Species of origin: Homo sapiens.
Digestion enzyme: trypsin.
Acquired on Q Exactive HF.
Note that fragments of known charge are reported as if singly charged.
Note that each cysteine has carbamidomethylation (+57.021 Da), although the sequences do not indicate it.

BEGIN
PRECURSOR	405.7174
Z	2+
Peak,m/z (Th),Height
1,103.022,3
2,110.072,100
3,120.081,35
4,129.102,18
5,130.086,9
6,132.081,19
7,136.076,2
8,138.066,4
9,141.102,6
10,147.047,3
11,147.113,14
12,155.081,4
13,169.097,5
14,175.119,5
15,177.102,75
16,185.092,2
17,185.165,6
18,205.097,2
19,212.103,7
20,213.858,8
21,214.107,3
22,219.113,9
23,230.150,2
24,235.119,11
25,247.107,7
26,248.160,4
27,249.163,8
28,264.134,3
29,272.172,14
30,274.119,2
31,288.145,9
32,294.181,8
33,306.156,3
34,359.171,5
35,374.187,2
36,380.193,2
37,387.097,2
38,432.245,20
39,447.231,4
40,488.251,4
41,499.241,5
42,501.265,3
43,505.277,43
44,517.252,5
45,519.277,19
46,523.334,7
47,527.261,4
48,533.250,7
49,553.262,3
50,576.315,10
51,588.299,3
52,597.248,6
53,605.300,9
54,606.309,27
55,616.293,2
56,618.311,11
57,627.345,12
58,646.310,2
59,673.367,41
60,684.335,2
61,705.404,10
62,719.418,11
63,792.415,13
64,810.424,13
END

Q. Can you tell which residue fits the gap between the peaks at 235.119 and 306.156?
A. They sit 71.037 apart, and that matches alanine (A) (residue mass 71.037).

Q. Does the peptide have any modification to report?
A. No, nothing to report.

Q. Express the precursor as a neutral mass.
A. It is 809.420 Da, since (m/z − 1.00728) × 2 gives that value.

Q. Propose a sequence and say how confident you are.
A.
1. HPAPNFK (firm)

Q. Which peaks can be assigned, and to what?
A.
| m/z | ion |
|---|---|
| 147.113 | y1 |
| 294.181 | y2 |
| 505.277 | y4 |
| 576.315 | y5 |
| 673.367 | y6 |
| 235.119 | b2 |
| 306.156 | b3 |
| 517.252 | b5 |
| 129.102 | y1-H2O |
| 130.086 | y1-NH3 |
| 488.251 | y4-NH3 |
| 288.145 | b3-H2O |
| 499.241 | b5-H2O |
| 646.310 | b6-H2O |
| 810.424 | precursor |
| 141.102 | int PA-CO |
| 169.097 | int PA |
| 212.103 | int PN |
| 359.171 | int PNF |
| 380.193 | int PAPN |
| 527.261 | int PAPNF |
| 110.072 | Imm-H |
| 120.081 | Imm-F |

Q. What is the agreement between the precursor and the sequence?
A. With a calculated m/z of 405.7165, the error comes to +2.2 ppm.

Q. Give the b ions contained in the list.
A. b2, b3 and b5.

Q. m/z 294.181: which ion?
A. Peak at m/z 294.181, assigned y2: the last 2 residues (FK), charge 1+.

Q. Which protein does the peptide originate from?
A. Peroxiredoxin-1 (PRDX1, Q06830), residues 10 to 16.